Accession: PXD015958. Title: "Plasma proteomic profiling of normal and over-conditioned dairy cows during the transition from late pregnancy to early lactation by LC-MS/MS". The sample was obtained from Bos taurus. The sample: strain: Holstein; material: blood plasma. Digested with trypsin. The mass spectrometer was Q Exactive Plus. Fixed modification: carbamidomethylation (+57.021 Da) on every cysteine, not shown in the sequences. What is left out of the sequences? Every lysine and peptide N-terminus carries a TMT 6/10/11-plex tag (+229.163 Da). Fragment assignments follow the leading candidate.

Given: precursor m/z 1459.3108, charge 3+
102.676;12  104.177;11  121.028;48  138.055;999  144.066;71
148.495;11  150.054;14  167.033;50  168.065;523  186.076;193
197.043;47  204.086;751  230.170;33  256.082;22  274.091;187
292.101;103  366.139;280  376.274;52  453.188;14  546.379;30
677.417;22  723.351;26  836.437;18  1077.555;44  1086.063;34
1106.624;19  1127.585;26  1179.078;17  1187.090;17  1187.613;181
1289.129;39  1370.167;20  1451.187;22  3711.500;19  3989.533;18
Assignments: 376.274 -> y1 +K, 546.379 -> y3 +GI, 677.417 -> y4 +M, 1106.624 -> y8, 723.351 -> b4, 836.437 -> b5 +L, 138.055 -> HexNAc fragment oxonium, 144.066 -> HexNAc fragment oxonium, 168.065 -> HexNAc-2H2O oxonium, 186.076 -> HexNAc-H2O oxonium, 204.086 -> HexNAc oxonium, 274.091 -> NeuAc-H2O oxonium, 292.101 -> NeuAc oxonium, 366.139 -> HexHexNAc oxonium, 1086.063 -> Y0(2+), 1187.613 -> Y1(2+), 1289.129 -> Y2(2+), 1370.167 -> Y3(2+), 1451.187 -> Y4(2+), 230.170 -> whole tag
Assignment: SNYELN[+2204.7724]DTLSQMGIK
Estimated probability: 90%
Modified residues: an N-glycan of composition HexNAc4Hex5NeuAc2 on N6 | Formula: C172[13C]8H293N27[15N]2O92S | Calculated monoisotopic mass: 4374.9070 Da | Precursor mass error: +0.8 ppm | Bond coverage: 6 of 14 | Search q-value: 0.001